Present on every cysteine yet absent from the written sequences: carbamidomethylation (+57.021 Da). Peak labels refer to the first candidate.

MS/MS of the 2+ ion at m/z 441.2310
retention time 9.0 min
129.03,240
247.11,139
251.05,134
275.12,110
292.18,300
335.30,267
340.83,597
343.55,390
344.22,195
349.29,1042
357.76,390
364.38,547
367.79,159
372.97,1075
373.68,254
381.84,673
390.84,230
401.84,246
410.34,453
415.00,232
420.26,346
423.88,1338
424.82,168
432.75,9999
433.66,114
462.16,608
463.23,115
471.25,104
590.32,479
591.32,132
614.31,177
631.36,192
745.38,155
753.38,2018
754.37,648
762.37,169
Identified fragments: 462.16 = y_4; 590.32 = y_5; 753.38 = y_6; 292.18 = b_2; 420.26 = b_3; 631.36 = b_5; 762.37 = b_6; 463.23 = y_4 isotope; 591.32 = y_5 isotope; 754.37 = y_6 isotope
Proposed sequence: KYKPNMT
Match confidence: 0.99
PTMs: none
Elemental formula: C39H64N10O11S
Mass error: -0.3 ppm
Explained intensity: 20%
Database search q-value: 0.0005
Protein: Transition state regulatory protein AbrB (abrB, P08874)
Location: 49-55
Species: Bacillus subtilis
Measured neutral mass: 880.447 Da
Cleavage: one end was not made by the enzyme
Residues the ladder does not order: P4-N5

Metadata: The sample originates from Bacillus subtilis subsp. subtilis str. 168. The sample: strain: 168 trp+; material: cells (intracellular proteins); extract: Arg-C digest; method: LTQ Orbitrap Elite, CID. Fragmentation technique: CID. Expect fragment mass errors of up to 0.5 m/z.